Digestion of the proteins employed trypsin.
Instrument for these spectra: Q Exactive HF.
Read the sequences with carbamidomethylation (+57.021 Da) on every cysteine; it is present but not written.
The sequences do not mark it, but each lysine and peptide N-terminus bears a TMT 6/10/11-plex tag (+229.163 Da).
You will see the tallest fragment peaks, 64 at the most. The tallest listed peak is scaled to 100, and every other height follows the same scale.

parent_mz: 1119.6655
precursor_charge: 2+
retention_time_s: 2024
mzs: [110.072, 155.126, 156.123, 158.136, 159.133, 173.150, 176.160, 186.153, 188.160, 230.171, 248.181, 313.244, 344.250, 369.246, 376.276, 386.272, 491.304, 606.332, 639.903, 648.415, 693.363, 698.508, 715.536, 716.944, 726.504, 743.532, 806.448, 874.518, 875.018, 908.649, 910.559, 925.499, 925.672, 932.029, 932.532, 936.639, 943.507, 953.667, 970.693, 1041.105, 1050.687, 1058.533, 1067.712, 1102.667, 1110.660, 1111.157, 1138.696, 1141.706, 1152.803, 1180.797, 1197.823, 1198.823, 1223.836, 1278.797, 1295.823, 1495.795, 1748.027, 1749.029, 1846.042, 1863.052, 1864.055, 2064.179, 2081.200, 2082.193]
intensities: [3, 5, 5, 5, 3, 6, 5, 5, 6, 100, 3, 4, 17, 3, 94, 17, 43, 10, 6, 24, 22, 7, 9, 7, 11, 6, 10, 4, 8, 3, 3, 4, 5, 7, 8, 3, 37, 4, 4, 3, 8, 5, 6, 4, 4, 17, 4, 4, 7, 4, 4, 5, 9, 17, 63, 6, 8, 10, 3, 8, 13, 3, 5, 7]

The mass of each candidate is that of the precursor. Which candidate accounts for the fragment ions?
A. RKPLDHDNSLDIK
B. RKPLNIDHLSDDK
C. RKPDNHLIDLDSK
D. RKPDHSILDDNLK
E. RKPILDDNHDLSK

Answer: B
How many b and y ions does each candidate match? 7 for A, 20 for B, 8 for C, 6 for D and 7 for E.

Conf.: 99%
Identified fragments: [(376.276, "y1"), (491.304, "y2"), (606.332, "y3"), (693.363, "y4"), (806.448, "y5"), (943.507, "y6"), (1058.533, "y7"), (1495.795, "y11"), (386.272, "b1"), (743.532, "b2"), (953.667, "b4"), (1067.712, "b5"), (1180.797, "b6"), (1295.823, "b7"), (648.415, "b7^2+"), (716.944, "b8^2+"), (1748.027, "b11"), (874.518, "b11^2+"), (1863.052, "b12"), (932.029, "b12^2+"), (925.499, "y6-H2O"), (726.504, "b2-NH3"), (936.639, "b4-NH3"), (1050.687, "b5-NH3"), (1278.797, "b7-NH3"), (639.903, "b7-NH3^2+"), (1846.042, "b12-NH3"), (715.536, "a2"), (925.672, "a4"), (1152.803, "a6"), (1110.660, "parent-H2O^2+"), (1111.157, "parent-NH3^2+"), (110.072, "imm H"), (230.171, "whole tag"), (875.018, "b11^2+ iso1"), (932.532, "b12^2+ iso1"), (1749.029, "b11 iso1"), (1864.055, "b12 iso1")]